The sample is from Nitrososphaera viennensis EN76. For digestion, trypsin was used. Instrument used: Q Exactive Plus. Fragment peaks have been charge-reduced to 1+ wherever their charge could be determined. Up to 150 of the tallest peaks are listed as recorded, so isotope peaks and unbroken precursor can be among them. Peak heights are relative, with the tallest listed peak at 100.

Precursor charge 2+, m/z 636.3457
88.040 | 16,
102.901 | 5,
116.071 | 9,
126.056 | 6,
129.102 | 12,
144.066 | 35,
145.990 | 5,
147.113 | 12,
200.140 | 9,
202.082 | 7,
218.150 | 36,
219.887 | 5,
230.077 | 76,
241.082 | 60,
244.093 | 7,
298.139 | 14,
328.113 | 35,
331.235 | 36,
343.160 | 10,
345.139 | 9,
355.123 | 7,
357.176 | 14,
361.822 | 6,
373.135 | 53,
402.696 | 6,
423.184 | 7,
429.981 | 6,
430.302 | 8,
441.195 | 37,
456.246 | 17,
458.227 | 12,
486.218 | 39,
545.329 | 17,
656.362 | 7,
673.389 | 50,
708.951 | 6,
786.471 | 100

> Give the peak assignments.
786.471 → y7
230.077 → int DN
241.082 → b2-H2O
373.135 → b3
673.389 → y6
486.218 → b4
218.150 → y2
331.235 → y3
144.066 → b1
545.329 → y5
456.246 → int DNII
88.040 → imm D
357.176 → int IQD
147.113 → y1
129.102 → y1-H2O
458.227 → a4
343.160 → int DNI
200.140 → y2-H2O
116.071 → a1
345.139 → a3
430.302 → y4
656.362 → y6-NH3
244.093 → int QD
202.082 → int DN-CO
355.123 → b3-H2O

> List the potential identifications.
(+42.01)-TDNIIQDVLAK - 99%

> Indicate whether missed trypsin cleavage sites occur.
None.

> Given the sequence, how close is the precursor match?
Calculated m/z: 636.3457; error: 0.0 ppm.

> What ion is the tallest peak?
m/z 786.471 is assigned as y7, that is, the last 7 residues (IQDVLAK), charge 1+.

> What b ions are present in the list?
b1, b3 and b4.